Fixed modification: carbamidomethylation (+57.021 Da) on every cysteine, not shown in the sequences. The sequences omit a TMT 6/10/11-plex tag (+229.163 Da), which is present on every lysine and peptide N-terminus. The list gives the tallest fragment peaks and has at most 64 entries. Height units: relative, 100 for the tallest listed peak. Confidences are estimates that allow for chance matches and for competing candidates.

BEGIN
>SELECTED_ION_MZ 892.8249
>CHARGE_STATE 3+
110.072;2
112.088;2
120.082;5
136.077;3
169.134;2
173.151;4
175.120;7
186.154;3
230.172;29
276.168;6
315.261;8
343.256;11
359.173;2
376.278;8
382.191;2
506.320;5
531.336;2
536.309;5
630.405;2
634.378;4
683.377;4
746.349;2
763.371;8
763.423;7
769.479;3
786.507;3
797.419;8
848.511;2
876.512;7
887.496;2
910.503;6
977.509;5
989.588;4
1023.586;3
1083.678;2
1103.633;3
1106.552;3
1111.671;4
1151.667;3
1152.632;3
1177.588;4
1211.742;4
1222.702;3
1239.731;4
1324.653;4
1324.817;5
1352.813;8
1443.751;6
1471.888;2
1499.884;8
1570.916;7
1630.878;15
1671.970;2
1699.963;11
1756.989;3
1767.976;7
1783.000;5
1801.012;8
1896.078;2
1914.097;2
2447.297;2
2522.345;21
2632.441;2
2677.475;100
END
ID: STLVRPVEGAIFAETIPFNETR - very high, 99%
Formula: C118[13C]4H195N30[15N]O36 | Calculated mass: 2675.4486 Da | Precursor mass error: +1.6 ppm | Bond coverage: 13 of 21 | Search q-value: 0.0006 | From protein: Lytic transglycosylase domain-containing protein (H16_A0250, Q0KF19) | Location: 587-608 | Organism: Cupriavidus necator | Neutral mass: 2675.453 Da | Residues whose order the peaks leave open: S1-L3, P6-E8, G9-A10, P17-E20
Fragment assignments:
cleaved tag: 230.172
b14: 1699.963
b11: 1352.813
y6: 763.371
b12: 1499.884
b15: 1801.012
b13: 1570.916
y1: 175.120
y2: 276.168
a11: 1324.817
b15-H2O: 1783.000
imm(F): 120.082
y8: 977.509
y10: 1177.588
b10: 1239.731
y11: 1324.653
a10: 1211.742
b8: 1111.671
b5-NH3: 769.479
b9-NH3: 1151.667
b5: 786.507
b10-NH3: 1222.702
y9: 1106.552
a14: 1671.970
a12: 1471.888
b16: 1914.097
y6-NH3: 746.349
b16-H2O: 1896.078
b3: 531.336
b4: 630.405
a8: 1083.678
y6++: 382.191
int. PFN: 359.173
imm(R-NH3): 112.088

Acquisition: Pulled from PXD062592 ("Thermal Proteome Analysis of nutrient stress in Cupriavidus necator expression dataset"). The sample was prepared from Cupriavidus necator H16. The sample: strain: H16; material: cells. Digestion enzyme: trypsin. MS instrument: Q Exactive. The peak lists were processed by MaxQuant, which moves fragments of known charge to their 1+ m/z.